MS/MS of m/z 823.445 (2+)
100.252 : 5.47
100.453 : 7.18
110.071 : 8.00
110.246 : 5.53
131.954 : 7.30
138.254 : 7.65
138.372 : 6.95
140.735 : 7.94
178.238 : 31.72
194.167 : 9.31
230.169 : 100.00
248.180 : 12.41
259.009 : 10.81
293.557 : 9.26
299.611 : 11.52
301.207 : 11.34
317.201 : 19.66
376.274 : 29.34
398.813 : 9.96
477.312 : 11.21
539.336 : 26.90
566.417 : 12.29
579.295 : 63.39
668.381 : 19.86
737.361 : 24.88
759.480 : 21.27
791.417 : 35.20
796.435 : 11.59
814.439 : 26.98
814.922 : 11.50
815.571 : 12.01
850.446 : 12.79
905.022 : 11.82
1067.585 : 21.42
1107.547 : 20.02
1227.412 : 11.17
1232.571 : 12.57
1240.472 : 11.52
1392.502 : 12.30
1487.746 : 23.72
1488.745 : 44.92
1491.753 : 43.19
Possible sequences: {"(tmt)-SFDTGLQEYK(tmt)": "99%"}
Modifications: a TMT 6/10/11-plex tag on the N-terminus and a TMT 6/10/11-plex tag on K10; Chemical formula: C69[13C]8H118N14[15N]2O23; Monoisotopic mass: 1644.8765 Da; Explained intensity: 48%; Source protein: Occludin (OCLN, A0ABI7XYD5); Taxon: Felis catus; Precursor neutral mass: 1644.875 Da; Order not fixed by the main ion series: F2-D3, T4-G5
Marked peaks:
ion	m/z
tag ion	230.169
b1	317.201
y1	376.274
y2	539.336
b3	579.295
y3	668.381
b5	737.361
y4	796.435
parent-H2O^2	814.439
parent-NH3^2	814.922
b6	850.446
y7	1067.585
b8	1107.547

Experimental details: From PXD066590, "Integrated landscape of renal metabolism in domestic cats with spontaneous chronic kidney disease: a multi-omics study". Species of origin: Felis catus. Digestion of the proteins employed trypsin. The experiment used Orbitrap Fusion Lumos as its mass spectrometer.